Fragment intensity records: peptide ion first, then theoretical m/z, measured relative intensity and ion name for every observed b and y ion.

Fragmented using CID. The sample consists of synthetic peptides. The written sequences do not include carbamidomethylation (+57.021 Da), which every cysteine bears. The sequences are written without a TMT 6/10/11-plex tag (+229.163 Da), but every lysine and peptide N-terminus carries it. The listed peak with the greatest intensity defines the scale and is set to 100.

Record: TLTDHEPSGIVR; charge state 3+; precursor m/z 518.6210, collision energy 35
175.119, 1 (y1)
274.187, 2 (y2)
314.692, 9 (y6++)
399.221, 37 (b5++)
444.302, 3 (b2)
447.743, 9 (y8++)
463.743, 78 (b6++)
512.269, 9 (b7++)
531.325, 4 (y5)
545.350, 2 (b3)
584.296, 1 (b9++)
628.378, 100 (y6)
640.838, 3 (b10++)
660.377, 26 (b4)
690.372, 2 (b11++)
757.420, 10 (y7)
797.435, 4 (b5)
926.478, 4 (b6)

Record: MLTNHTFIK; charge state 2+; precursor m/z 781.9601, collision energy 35
361.211, 41 (b1)
376.276, 78 (y1)
464.250, 3 (b6++)
474.295, 16 (b2)
489.360, 47 (y2)
494.793, 1 (y6++)
575.342, 34 (b3)
594.326, 14 (b8++)
601.858, 7 (y8++)
636.428, 66 (y3)
689.385, 36 (b4)
737.476, 100 (y4)
826.444, 49 (b5)
874.535, 56 (y5)
927.492, 25 (b6)
988.578, 36 (y6)
1074.560, 16 (b7)
1089.625, 46 (y7)
1187.644, 52 (b8)
1202.709, 37 (y8)

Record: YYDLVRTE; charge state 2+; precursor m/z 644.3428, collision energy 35
249.108, 2 (y2)
393.234, 8 (b1)
405.209, 3 (y3)
504.278, 3 (y4)
520.292, 36 (b6++)
556.297, 16 (b2)
570.816, 7 (b7++)
617.362, 96 (y5)
671.324, 100 (b3)
732.389, 4 (y6)
784.408, 18 (b4)
883.476, 16 (b5)
895.452, 14 (y7)

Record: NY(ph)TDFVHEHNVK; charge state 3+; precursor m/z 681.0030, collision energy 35
344.213, 3 (b1)
363.727, 19 (y4++)
376.276, 47 (y1)
428.248, 4 (y5++)
475.344, 33 (y2)
496.777, 59 (y6++)
546.312, 9 (y7++)
587.243, 7 (b2)
589.387, 56 (y3)
593.760, 30 (b7++)
619.846, 86 (y8++)
658.281, 91 (b8++)
688.290, 2 (b3)
726.446, 76 (y4)
727.883, 37 (y10++)
783.832, 36 (b10++)
803.317, 100 (b4)
833.367, 30 (b11++)
849.398, 5 (y11++)
855.489, 27 (y5)
950.386, 16 (b5)
992.547, 5 (y6)
1049.454, 47 (b6)
1186.513, 10 (b7)
1315.556, 5 (b8)

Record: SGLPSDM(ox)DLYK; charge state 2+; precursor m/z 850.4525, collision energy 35
317.202, 9 (b1)
374.224, 23 (b2)
376.276, 22 (y1)
487.308, 77 (b3)
539.339, 17 (y2)
584.361, 2 (b4)
607.302, 5 (y8++)
652.423, 100 (y3)
671.393, 5 (b5)
767.450, 6 (y4)
786.419, 89 (b6)
914.485, 35 (y5)
933.455, 2 (b7)
1029.512, 3 (y6)
1048.482, 39 (b8)
1116.544, 3 (y7)
1161.566, 5 (b9)
1213.597, 57 (y8)
1324.629, 8 (b10)
1326.681, 2 (y9)
1383.703, 4 (y10)

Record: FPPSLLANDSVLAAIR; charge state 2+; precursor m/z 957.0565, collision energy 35
359.240, 1 (y3)
377.239, 21 (b1)
430.277, 2 (y4)
474.291, 2 (b2)
479.769, 1 (y9++)
543.361, 2 (y5)
642.430, 1 (y6)
658.376, 2 (b4)
720.414, 3 (y14++)
729.462, 29 (y7)
768.941, 100 (y15++)
771.460, 34 (b5)
844.489, 5 (y8)
884.544, 5 (b6)
958.532, 2 (y9)
1029.569, 11 (y10)
1142.653, 7 (y11)
1184.651, 12 (b9)
1255.737, 3 (y12)
1342.769, 3 (y13)
1370.752, 1 (b11)
1439.822, 5 (y14)
1483.836, 1 (b12)
1536.874, 45 (y15)
1738.994, 1 (b15)

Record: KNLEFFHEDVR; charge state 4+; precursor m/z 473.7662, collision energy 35
175.119, 1 (y1)
274.187, 26 (y2)
328.162, 4 (y5++)
351.239, 1 (b2++)
389.214, 2 (y3)
407.781, 2 (b3++)
458.936, 6 (b7+++)
501.950, 5 (b8+++)
518.257, 5 (y4)
540.292, 100 (b9+++)
545.837, 17 (b5++)
619.371, 23 (b6++)
655.316, 3 (y5)
687.900, 1 (b7++)

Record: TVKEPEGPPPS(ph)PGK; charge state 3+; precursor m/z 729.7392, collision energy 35
446.231, 1 (y6++)
458.797, 2 (b4++)
530.350, 5 (y3)
571.845, 2 (b6++)
600.355, 2 (b7++)
648.882, 1 (b8++)
697.348, 100 (y4)